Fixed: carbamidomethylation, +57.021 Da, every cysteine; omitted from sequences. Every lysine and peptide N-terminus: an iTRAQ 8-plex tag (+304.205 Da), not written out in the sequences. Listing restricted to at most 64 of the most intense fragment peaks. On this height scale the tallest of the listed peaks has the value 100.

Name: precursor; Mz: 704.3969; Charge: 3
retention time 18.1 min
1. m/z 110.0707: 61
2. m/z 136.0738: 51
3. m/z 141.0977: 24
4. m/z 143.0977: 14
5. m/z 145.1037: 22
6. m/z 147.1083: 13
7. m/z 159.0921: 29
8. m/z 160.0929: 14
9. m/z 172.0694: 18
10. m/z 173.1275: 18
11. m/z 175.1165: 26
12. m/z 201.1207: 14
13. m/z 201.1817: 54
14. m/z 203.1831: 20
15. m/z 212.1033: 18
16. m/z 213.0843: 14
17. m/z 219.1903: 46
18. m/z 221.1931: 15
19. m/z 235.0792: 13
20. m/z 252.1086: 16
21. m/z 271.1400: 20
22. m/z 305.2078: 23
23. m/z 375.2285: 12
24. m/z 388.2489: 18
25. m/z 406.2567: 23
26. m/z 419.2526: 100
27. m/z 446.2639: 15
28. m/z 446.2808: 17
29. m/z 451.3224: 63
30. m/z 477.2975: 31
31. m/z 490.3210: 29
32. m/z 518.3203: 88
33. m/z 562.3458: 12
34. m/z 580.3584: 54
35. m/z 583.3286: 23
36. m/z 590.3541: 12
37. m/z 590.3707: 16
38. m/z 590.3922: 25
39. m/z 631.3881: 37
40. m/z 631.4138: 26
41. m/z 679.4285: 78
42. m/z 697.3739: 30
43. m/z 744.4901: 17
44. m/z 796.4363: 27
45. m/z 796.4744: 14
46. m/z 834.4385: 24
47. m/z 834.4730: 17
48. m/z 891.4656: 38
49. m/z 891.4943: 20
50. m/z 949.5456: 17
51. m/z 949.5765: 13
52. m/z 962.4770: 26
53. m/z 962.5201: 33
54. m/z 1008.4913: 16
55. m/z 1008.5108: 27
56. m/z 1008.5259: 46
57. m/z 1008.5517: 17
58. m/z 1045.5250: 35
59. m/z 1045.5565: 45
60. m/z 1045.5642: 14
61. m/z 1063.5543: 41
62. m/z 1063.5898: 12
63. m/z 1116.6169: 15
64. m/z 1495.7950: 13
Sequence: TALDEGATVGNVVEK [near certain]
Molecular formula: C77[13C]14H155N23[15N]2O31
Calculated mass: 2110.1731 Da
Share of listed intensity explained: 28%
Backbone bonds with an ion: 11 of 14
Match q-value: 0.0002
Order taken from the database: D4-E5, G10-V12
Fragment annotation: 451.3224 = y_1, 580.3584 = y_2, 679.4285 = y_3, 949.5765 = y_6, 406.2567 = b_1, 477.2975 = b_2, 590.3922 = b_3, 834.4385 = b_5, 891.4656 = b_6, 962.5201 = b_7, 1063.5543 = b_8, 562.3458 = y_2-H2O, 1045.5565 = b_8-H2O, 271.1400 = internal VGN

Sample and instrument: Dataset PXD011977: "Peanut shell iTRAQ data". In terms of species, the sample is from Arachis hypogaea. The sample: run type: fraction series; material: shell; extract: high-pH reversed-phase peptide fraction; itraq channels: mixed treatment conditions. Digestion: trypsin. Instrument | TripleTOF 5600.